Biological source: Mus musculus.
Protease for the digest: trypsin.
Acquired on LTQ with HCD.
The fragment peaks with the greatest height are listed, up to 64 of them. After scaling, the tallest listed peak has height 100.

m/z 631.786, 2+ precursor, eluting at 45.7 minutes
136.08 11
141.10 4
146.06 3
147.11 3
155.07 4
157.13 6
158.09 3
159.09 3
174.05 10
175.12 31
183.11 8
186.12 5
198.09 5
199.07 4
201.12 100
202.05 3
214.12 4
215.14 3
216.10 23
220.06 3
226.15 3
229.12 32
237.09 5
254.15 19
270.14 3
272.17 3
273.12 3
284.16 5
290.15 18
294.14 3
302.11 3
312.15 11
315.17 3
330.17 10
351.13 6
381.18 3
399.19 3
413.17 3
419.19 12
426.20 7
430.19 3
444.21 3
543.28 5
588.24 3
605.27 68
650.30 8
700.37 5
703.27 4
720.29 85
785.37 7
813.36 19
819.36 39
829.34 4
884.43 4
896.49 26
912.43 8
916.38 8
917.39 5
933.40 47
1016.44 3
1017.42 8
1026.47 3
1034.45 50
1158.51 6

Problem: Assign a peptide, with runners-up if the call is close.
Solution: {"N[Deamidated]LTNVDWEDR": "very high"}

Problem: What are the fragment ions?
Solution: 201.12 a2; 720.29 y5; 605.27 y4; 1034.45 y8; 933.40 y7; 819.36 y6; 229.12 b2; 175.12 y1; 216.10 internal TN; 290.15 y2; 419.19 y3; 312.15 b3-H2O; 330.17 b3; 916.38 y7-NH3; 1017.42 y8-NH3; 426.20 b4-H2O; 186.12 internal NV-CO; 198.09 internal TN-H2O; 543.28 b5; 703.27 y5-NH3; 214.12 internal NV; 158.09 y1-NH3; 159.09 imm W; 1016.44 y8-H2O; 215.14 internal LT; 315.17 internal TNV; 444.21 b4; 273.12 y2-NH3; 588.24 y4-NH3; 430.19 internal TNVD; 302.11 internal DW

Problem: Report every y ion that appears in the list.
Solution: y1, y2, y3, y4, y5, y6, y7 and y8.